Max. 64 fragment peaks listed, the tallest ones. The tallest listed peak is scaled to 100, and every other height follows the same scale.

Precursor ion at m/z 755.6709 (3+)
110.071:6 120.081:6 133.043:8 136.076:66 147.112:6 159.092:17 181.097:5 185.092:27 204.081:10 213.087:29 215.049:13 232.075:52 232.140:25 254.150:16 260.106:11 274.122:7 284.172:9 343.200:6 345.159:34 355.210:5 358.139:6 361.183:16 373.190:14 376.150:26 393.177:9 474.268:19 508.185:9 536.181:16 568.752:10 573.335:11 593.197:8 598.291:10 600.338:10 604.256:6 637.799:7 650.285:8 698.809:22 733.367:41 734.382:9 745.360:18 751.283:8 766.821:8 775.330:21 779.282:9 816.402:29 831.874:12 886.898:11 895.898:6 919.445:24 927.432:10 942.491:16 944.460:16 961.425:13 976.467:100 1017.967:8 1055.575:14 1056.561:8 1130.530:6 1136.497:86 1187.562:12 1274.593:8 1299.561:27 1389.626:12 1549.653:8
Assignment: AC(+57.02)LMQIC(+57.02)NSGWQAFNEAHK [0.99]
Calculated monoisotopic mass: 2263.9925 Da
Explained intensity: 27%
Bond coverage: 13 of 18
Observed mass: 2263.991 Da
Fragment ions:
110.071 6 imm(H)
120.081 6 imm(F)
133.043 8 imm(C(cam))
136.076 66 none
147.112 6 y1
159.092 17 imm(W)
181.097 5 none
185.092 27 none
204.081 10 a2
213.087 29 none
215.049 13 none
232.075 52 b2
232.140 25 none
254.150 16 none
260.106 11 none
274.122 7 none
284.172 9 y2
343.200 6 none
345.159 34 b3
355.210 5 y3
358.139 6 none
361.183 16 none
373.190 14 y6 2+
376.150 26 none
393.177 9 none
474.268 19 none
508.185 9 none
536.181 16 none
568.752 10 none
573.335 11 none
593.197 8 none
598.291 10 y5
600.338 10 none
604.256 6 b5
637.799 7 y11 2+
650.285 8 none
698.809 22 none
733.367 41 none
734.382 9 none
745.360 18 y6
751.283 8 none
766.821 8 none
775.330 21 none
779.282 9 none
816.402 29 y7
831.874 12 none
886.898 11 y15-NH3 2+
895.898 6 none
919.445 24 none
927.432 10 y8-NH3
942.491 16 none
944.460 16 y8
961.425 13 none
976.467 100 none
1017.967 8 none
1055.575 14 none
1056.561 8 none
1130.530 6 y9
1136.497 86 none
1187.562 12 y10
1274.593 8 y11
1299.561 27 none
1389.626 12 none
1549.653 8 none

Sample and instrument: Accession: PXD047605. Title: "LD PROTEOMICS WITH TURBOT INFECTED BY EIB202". The biological material was derived from Scophthalmus maximus. Conditions of this sample: material: liver lipid droplets; time: 48 hours post-injection; treatment: PBS injection (control). The proteins underwent trypsin digestion. Instrument: Q Exactive HF (fragmentation by HCD).